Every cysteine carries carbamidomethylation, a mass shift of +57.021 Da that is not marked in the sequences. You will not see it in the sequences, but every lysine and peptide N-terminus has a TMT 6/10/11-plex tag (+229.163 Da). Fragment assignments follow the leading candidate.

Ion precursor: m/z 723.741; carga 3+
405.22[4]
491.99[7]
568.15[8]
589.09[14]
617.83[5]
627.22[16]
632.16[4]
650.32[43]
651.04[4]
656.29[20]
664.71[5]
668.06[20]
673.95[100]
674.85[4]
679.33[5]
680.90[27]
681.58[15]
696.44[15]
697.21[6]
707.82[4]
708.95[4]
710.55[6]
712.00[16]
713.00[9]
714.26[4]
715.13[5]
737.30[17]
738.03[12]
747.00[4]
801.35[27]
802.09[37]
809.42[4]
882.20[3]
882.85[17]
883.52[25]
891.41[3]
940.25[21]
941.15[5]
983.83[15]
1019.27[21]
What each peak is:
405.22 y4
568.15 y5
696.44 y6
809.42 y7
680.90 b8^2
737.30 b9^2
801.35 b10^2
883.52 b11^2
940.25 b12^2
983.83 b13^2
1019.27 b14^2
679.33 y6-NH3
891.41 y8-NH3
Top candidate: KLFASQQVLQYNSAN (99%)
Chemical formula: C92[13C]8H159N23[15N]2O28
Calculated monoisotopic mass: 2168.1995 Da
Explained intensity: 33%
Bonds covered: 7 of 14
Taxon: Mus musculus
Order taken from the database: K1-V8

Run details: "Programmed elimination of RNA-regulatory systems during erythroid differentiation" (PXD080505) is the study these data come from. The study's record names Homo sapiens and Mus musculus. Sorted reticulocytes lysed in urea, reduced/alkylated, chloroform-methanol precipitated, Trypsin/LysC digested, TMT labeled, pooled, basic pH reversed-phase fractionated (12 fractions), nanoLC on Accucore C18, Orbitrap Lumos/Ascend with FAIMS in SPS-MS3 mode. Conditions of this sample: material: sorted blood reticulocytes; method: TMT multiplexed, SPS-MS3 with FAIMS; fraction: BPRP fraction 11. Proteins were proteolysed with trypsin. Frag. method: CID. Fragment masses are of low resolution, good to about 0.5 m/z.